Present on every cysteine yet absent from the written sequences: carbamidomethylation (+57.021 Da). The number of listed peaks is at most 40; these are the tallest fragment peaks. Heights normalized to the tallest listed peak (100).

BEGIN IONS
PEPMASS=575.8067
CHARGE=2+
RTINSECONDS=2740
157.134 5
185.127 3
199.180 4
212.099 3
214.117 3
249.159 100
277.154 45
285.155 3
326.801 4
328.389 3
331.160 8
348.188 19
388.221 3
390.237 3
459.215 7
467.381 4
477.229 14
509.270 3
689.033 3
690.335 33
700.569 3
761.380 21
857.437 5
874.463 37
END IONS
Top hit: IYIGDQVQKS
Chance of being right: 0.50
Next best: anything else [0.50]
Neutral mass: 1149.599 Da
Identified fragments: 249.159 = a_2 | 277.154 = b_2 | 390.237 = b_3 | 690.335 = b_6 | 761.380 = y_7 | 857.437 = y_8-NH3 | 874.463 = y_8

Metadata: The material is from Homo sapiens. Digested with trypsin. Mass spectrometer Q Exactive, fragmentation HCD.